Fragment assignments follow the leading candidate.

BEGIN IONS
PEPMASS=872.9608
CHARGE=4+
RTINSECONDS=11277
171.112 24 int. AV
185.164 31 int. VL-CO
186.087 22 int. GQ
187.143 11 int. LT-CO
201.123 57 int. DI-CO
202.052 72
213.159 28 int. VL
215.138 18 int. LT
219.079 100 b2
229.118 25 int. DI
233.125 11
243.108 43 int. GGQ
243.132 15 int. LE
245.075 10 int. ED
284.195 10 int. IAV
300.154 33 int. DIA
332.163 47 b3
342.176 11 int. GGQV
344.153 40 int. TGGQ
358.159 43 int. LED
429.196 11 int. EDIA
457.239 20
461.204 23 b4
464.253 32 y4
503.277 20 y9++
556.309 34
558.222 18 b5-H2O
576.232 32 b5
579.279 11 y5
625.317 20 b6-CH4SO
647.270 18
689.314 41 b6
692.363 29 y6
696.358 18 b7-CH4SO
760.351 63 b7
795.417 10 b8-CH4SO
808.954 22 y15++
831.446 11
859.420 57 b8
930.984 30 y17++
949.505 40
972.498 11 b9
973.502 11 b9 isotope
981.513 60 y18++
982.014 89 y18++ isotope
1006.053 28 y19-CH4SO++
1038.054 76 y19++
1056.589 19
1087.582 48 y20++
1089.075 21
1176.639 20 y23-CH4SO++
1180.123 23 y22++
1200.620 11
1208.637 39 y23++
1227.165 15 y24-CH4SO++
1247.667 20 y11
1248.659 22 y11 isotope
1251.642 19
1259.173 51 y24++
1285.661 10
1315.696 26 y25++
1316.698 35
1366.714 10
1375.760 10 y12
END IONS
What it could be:
* AM[+15.9949]LEDIAVLTGGQVITEDAGLKLENAKLDM[+15.9949]LGK: 99%
Mods: oxidation on M2 and oxidation on M30; Chemical formula: C150H258N38O52S2; Theoretical neutral mass: 3487.8154 Da; Precursor error: -0.4 ppm; Intensity explained: 82%; Backbone bonds with an ion: 21 of 32; Observed mass: 3487.814 Da

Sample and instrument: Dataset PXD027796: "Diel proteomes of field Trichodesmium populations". Experimental condition: organism: Trichodesmium; material: colonies of mixed morphology; setting: open ocean surface, subtropical Atlantic; extract: SDS protein extract, tryptic digest. The enzyme used for digestion was trypsin. Run on Q Exactive HF.